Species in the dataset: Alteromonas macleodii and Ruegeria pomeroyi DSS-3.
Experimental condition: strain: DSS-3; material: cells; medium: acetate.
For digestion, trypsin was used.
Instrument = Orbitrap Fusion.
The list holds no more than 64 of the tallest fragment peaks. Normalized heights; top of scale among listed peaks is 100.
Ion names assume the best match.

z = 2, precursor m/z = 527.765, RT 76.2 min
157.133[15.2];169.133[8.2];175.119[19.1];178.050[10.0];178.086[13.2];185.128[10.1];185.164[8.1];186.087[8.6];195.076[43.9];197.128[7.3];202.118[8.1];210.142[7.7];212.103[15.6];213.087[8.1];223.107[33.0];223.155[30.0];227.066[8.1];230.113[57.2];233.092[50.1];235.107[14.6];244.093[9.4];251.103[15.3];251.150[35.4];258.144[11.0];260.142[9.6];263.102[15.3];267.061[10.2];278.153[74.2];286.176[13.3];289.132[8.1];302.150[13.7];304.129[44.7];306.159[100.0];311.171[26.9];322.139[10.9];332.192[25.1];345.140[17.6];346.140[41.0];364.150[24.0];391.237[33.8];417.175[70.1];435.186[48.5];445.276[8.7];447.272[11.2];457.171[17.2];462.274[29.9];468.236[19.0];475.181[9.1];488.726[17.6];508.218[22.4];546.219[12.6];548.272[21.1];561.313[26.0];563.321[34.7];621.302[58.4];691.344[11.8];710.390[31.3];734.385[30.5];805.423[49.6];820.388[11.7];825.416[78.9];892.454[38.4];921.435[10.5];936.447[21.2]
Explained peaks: 202.118 (a2), 212.103 (b2-H2O), 213.087 (b2-NH3), 230.113 (b2), 260.142 (y2-H2O), 278.153 (y2), 286.176 (internal-TAI), 345.140 (b3), 346.140 (internal-DFT-H2O), 364.150 (internal-DFT), 391.237 (y3), 435.186 (internal-DFTA), 462.274 (y4), 468.236 (y8-H2O(2+)), 475.181 (b4-NH3), 563.321 (y5), 710.390 (y6), 825.416 (y7), 936.447 (y8-NH3)
Best match: TQDFTAIMK 99%
PTMs: none | Calculated monoisotopic mass: 1053.5165 Da | Bond coverage: 6 of 8 | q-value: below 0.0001 | Residues the ladder does not order: T1-Q2, M8-K9
Further peaks fit a co-eluting peptide: HIPVNVTEDMIGQK (3+, m/z 527.61): 251.150 (b2), 332.192 (y3), 445.276 (y4), 447.272 (b4), 561.313 (b5), 691.344 (y6), 820.388 (y7), 921.435 (y8)